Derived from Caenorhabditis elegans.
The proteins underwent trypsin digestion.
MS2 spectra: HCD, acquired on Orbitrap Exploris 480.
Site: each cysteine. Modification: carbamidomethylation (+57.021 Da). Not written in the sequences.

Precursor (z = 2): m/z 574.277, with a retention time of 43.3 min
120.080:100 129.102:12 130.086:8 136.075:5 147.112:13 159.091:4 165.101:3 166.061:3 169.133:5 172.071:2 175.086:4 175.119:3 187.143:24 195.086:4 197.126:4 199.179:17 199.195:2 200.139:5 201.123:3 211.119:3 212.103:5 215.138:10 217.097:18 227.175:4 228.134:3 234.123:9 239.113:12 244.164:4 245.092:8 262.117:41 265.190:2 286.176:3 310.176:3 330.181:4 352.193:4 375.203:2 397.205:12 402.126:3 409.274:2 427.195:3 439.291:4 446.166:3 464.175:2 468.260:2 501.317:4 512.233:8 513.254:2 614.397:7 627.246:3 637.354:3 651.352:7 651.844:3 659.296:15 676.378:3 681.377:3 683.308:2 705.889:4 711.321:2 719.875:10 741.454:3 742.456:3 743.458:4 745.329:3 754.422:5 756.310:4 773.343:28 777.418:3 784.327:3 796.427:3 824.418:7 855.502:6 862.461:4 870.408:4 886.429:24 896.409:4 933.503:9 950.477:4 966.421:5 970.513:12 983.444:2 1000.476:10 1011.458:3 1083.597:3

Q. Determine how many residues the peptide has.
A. Its length is 9 residues.

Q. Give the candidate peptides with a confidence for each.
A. FNINFDSYK
Posterior probability: 0.99

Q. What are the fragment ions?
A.
120.080,imm F
129.102,y1-18
130.086,y1-17
136.075,imm Y
147.112,y1
200.139,NI-28 internal
228.134,NI internal
234.123,a2
245.092,b2-17
262.117,b2
310.176,y2
375.203,b3
397.205,y3
464.175,NFDS internal
512.233,y4
659.296,y5
756.310,y6-17
773.343,y6
886.429,y7
1000.476,y8

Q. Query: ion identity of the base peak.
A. Peak at m/z 120.080, assigned imm F: the immonium ion of phenylalanine.